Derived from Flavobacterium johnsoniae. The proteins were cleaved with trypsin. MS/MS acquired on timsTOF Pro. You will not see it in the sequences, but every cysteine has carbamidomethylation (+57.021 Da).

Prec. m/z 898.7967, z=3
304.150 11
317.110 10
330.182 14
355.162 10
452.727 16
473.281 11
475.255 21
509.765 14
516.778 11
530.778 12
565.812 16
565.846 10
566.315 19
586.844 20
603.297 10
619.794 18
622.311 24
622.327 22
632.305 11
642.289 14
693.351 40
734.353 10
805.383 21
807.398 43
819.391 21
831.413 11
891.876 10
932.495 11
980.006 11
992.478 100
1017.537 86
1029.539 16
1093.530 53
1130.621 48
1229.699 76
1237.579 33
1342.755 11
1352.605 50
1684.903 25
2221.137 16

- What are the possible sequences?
    VVADAPHDVLLVLDGSTGQNAFEQAK - high, 99%

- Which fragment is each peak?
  {"y4": 475.255, "y5": 622.327, "y6": 693.351, "y7": 807.398, "y9": 992.478, "y10": 1093.530, "y12": 1237.579, "y13": 1352.605, "b8": 805.383, "b9²⁺": 452.727, "b10": 1017.537, "b11": 1130.621, "b11²⁺": 565.812, "b12": 1229.699, "b13": 1342.755, "y21-H2O": 2221.137, "b17-H2O": 1684.903, "ADAP internal": 355.162, "b11²⁺ M+1": 566.315}

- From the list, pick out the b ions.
  b8, b9, b10, b11, b12 and b13.

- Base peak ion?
  Peak m/z 992.478 -> y9: the last 9 residues (GQNAFEQAK), charge 1+.

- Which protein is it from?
  Signal recognition particle receptor FtsY (ftsY, A0A1M6WQJ9), residues 230 to 255.